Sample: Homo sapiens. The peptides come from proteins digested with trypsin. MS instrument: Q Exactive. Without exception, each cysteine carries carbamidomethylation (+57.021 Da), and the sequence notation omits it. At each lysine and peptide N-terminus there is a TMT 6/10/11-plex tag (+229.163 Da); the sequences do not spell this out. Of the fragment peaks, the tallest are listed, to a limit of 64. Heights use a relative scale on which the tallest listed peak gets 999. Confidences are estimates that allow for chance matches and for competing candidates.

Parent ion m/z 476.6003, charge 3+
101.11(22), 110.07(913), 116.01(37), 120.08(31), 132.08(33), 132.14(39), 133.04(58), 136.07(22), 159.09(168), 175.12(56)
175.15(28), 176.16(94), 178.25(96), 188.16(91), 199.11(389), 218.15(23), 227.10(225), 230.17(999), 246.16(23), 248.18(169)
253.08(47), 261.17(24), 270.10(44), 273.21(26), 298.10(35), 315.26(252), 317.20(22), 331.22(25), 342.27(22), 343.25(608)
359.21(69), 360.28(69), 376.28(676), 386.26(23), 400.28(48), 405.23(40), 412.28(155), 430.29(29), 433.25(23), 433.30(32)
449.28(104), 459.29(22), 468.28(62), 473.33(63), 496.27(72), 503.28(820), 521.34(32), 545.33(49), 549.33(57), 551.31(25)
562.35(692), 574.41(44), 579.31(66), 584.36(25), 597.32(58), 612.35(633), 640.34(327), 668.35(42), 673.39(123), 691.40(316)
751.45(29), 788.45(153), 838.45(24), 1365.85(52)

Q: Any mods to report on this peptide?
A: None to report.

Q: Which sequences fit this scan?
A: LCHPEWK
Estimated confidence: 0.99
Next best: nothing close

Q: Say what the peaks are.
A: 376.28 y1, 562.35 y2, 691.40 y3, 788.45 y4, 343.25 b1, 503.28 b2, 640.34 b3, 545.33 y2-NH3, 673.39 y3-H2O, 315.26 a1, 612.35 a3, 199.11 internal-PE-CO, 227.10 internal-PE, 270.10 internal-CH-CO, 298.10 internal-CH, 110.07 imm(H), 133.04 imm(C(cam)), 159.09 imm(W), 230.17 tag ion

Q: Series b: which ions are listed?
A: b1, b2 and b3.

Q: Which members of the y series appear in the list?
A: y1, y2, y3 and y4.